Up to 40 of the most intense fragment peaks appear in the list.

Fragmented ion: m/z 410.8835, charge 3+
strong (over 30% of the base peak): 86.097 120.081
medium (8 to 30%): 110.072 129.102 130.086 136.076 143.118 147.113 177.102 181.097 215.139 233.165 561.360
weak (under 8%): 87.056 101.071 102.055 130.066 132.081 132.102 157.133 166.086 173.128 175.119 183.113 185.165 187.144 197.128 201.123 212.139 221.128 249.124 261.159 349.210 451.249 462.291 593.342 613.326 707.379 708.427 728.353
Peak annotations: L/I immonium (86.097), F immonium (120.081), y(1)-H2O (129.102), internal FL-CO (233.165), y(1) (147.113), y(1)-NH3 (130.086), H immonium (110.072), a(2) (215.139), E immonium (102.055), internal SI (201.123), internal FL (261.159), y(6) (728.353), internal SI-CO (173.128), y(5) (613.326), internal SI-H2O (183.113)
Top candidate: LEFLDHESIK
Confidence: 0.55

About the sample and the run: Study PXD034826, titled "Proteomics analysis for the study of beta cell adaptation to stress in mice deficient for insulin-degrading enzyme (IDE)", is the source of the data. This sample is of Mus musculus origin. Sample details: strain: NOD; material: pancreatic islets. Peptides were generated by digestion with trypsin. Note that the instrument was timsTOF. Charge deconvolution was applied to those fragments whose charge was readable.